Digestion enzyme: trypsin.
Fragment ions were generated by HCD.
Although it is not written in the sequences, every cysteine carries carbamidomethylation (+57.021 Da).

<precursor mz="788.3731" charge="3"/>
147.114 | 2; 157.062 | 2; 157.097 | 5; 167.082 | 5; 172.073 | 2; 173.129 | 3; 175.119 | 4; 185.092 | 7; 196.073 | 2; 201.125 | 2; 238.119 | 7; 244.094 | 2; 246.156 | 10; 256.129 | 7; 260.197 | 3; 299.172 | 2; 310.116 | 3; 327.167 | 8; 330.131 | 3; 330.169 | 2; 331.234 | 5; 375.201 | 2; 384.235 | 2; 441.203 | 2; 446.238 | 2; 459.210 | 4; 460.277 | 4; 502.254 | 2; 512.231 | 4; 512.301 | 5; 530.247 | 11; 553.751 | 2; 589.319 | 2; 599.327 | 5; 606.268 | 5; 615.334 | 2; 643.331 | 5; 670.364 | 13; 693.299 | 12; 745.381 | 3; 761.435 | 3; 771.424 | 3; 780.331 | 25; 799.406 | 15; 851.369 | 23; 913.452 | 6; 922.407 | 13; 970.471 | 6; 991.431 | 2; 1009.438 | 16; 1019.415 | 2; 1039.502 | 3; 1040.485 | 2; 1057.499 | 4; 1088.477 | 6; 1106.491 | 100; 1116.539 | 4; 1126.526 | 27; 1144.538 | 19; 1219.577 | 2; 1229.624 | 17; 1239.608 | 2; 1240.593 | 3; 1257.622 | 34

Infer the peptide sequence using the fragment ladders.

The precursor ion (m/z 788.3731, charge 3+) has a neutral mass of 2362.097 Da.

y ladder from the C-terminus, baseline water + proton = 19.018:
y1 175.119: +156.101 = R
y2 246.156: +71.037 = A
y3 375.201: +129.045 = E
y4 446.238: +71.037 = A
y5 606.268: +160.030 = C(+57.02)
y6 693.299: +87.031 = S
y7 780.331: +87.032 = S
y8 851.369: +71.038 = A
y9 922.407: +71.038 = A
y10 1009.438: +87.031 = S
y11 1106.491: +97.053 = P
y12 1219.577: +113.086 = L/I
MH+ - last y ion: 1143.53 = a stretch of undetermined residues

b series, N-terminal end first, starting from the mass of a proton (1.007):
b? 384.235: +383.228 = a stretch of undetermined residues
b? 599.327: +215.092 = a gap that could be N + T, or Q + S
b? 670.364: +71.037 = A
b? 799.406: +129.042 = E
b? 913.452: +114.046 = N
b? 970.471: +57.019 = G
b? 1057.499: +87.028 = S
b? 1144.538: +87.039 = S
b? 1257.622: +113.084 = L/I

Partial sequence: (383.228 Da)(215.092 Da)AENGSSLPSAASSCAEAR. L = Leu or Ile.

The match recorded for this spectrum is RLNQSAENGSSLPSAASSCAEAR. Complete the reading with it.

Gap 383.228 -> RLN (383.228)
Gap 215.092 -> QS (215.091)
Its calculated mass is 2362.093 Da, and the precursor gives 2362.097.

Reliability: almost certain
Assignments:
internal PS-CO	157.097
internal PS-H2O	167.082
internal NG	172.073
internal SL-CO	173.129
y1	175.119
internal PS	185.092
internal SL	201.125
internal PSA-H2O	238.119
internal EN	244.094
y2	246.156
internal PSA	256.129
internal PSAA	327.167
y3	375.201
b3	384.235
y4	446.238
y11 2+	553.751
b5	599.327
y5	606.268
b6	670.364
y6	693.299
y7	780.331
b7	799.406
y8	851.369
b8	913.452
y9	922.407
b9	970.471
y10-H2O	991.431
y10	1009.438
b10-H2O	1039.502
b10-NH3	1040.485
b10	1057.499
y11-H2O	1088.477
y11	1106.491
a11	1116.539
b11-H2O	1126.526
b11	1144.538
y12	1219.577
a12	1229.624
b12-H2O	1239.608
b12-NH3	1240.593
b12	1257.622